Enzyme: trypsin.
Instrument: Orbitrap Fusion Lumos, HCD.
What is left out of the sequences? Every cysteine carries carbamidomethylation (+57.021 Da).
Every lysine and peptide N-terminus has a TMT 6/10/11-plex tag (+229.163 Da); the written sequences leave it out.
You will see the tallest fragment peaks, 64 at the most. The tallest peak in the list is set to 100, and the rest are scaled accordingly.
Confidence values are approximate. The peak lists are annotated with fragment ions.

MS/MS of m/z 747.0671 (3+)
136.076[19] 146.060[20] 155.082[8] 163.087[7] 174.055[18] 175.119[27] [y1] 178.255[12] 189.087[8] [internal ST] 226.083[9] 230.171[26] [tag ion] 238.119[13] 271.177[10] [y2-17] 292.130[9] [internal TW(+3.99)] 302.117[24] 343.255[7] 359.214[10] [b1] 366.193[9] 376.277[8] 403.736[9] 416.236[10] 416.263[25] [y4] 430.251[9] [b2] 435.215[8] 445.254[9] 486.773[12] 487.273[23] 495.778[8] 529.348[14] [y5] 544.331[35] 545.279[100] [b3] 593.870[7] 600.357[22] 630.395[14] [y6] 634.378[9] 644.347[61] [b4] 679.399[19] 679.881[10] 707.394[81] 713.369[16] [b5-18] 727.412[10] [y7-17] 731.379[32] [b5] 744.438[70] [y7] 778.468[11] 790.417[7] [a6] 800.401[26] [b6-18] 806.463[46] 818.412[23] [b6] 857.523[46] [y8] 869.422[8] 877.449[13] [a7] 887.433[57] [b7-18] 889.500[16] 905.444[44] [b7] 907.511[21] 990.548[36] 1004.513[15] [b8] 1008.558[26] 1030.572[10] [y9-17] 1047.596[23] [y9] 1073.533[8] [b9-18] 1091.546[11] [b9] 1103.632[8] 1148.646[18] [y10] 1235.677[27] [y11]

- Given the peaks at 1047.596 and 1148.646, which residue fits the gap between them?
  That is a gap of 101.050, so it matches threonine (T) (residue mass 101.048).

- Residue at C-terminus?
  R, arginine.

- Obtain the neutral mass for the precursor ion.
  2238.179 Da, calculated as (m/z − 1.00728) × 3.

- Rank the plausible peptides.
  - EADVSSSVSTW(+3.99)INTIGAIR, probability 0.90

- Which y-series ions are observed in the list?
  y1, y4, y5, y6, y7, y8, y9, y10 and y11.

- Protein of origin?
  DUF1156 domain-containing protein (Dhaf_0638, B8FV57), residues 423 to 441.

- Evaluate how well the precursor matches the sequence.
  Theoretical m/z 747.0638; mass error +4.5 ppm.